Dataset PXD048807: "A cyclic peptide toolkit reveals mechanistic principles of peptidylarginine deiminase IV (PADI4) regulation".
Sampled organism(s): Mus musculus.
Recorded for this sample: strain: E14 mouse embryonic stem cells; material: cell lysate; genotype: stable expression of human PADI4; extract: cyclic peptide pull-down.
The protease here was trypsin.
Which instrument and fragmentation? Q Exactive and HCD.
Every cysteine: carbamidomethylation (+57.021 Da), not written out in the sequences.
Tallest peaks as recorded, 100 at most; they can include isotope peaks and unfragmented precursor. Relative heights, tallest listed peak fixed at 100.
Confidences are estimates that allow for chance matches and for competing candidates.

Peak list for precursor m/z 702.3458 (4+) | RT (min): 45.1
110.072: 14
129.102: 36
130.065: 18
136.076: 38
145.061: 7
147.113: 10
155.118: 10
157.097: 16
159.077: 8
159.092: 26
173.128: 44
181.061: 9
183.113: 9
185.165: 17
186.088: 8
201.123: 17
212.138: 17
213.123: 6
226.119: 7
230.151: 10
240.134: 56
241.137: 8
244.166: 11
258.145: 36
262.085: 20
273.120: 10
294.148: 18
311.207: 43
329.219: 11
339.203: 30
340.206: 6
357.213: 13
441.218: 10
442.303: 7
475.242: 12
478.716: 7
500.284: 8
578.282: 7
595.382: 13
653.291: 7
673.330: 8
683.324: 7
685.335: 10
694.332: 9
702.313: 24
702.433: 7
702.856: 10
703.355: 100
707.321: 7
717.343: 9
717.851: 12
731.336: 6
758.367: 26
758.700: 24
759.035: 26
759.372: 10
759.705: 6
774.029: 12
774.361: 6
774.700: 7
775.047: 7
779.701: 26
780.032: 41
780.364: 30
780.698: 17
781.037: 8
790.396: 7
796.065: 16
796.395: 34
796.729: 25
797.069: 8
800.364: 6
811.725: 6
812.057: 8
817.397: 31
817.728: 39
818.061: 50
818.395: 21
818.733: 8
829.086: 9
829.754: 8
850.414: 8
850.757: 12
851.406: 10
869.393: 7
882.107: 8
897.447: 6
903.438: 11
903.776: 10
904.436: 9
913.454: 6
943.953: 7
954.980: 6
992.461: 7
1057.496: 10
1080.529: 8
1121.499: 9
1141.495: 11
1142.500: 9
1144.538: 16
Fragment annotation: imm(H) = 110.07, a2 = 129.10, y1 = 147.11, b2 = 157.10, a3 = 230.15, b3-H2O = 240.13, b3-H2O iso1 = 241.14, b3 = 258.15, y2 = 294.15, a4 = 329.22, b4-H2O = 339.20, b4-H2O iso1 = 340.21, b4 = 357.21, y3 = 441.22, y4 = 578.28, y5 = 707.32, y12 2+ = 717.34, y12 2+ iso1 = 717.85, y20 3+ = 779.70, y20 3+ iso1 = 780.03, y20 3+ iso2 = 780.36, y20 3+ iso3 = 780.70, y21 3+ = 817.40, y21 3+ iso1 = 817.73, y21 3+ iso2 = 818.06, y21 3+ iso3 = 818.40, y22 3+ = 850.41, y8 = 992.46, y9-CH4SO = 1057.50, y9 = 1121.50
Matches:
1. VGTVIGSNKLEQM(ox)PSKEDAVEHFM(ox)K (0.99)
Modified residues: oxidation on M13 and oxidation on M24
Error: -4.8 ppm
Protein's organism: Mus musculus
Stretches of unproven order: V1-G2, G6-M13, P14-K16, D18-V20